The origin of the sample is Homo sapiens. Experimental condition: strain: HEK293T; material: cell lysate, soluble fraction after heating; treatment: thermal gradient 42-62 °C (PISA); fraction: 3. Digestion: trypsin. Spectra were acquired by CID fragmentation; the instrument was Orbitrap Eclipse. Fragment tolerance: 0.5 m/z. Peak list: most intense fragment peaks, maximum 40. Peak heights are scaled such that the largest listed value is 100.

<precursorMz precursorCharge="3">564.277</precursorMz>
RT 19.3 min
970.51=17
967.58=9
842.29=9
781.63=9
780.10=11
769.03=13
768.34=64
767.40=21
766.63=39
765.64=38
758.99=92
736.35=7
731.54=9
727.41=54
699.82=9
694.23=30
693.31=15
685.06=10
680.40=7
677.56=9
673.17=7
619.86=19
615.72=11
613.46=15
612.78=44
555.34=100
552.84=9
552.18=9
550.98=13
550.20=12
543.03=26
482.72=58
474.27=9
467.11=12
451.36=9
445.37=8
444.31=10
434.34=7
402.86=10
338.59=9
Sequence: [+304.2071]-RPYQDMEYER
Reliability: 0.99
Runners-up: -
Chemical formula: C67[13C]7H112N18[15N]2O23S
Calculated mass: 1689.8105 Da
Bond coverage: 6 of 9
Protein match: Isoform 5 of RNA-binding protein 10 (RBM10, P98175-5)
Position in protein: 61-70
Annotation:
467.11,y3
482.72,b5 2+
612.78,b7 2+
615.72,y9 2+
727.41,y5
758.99,b9 2+
842.29,y6
970.51,y7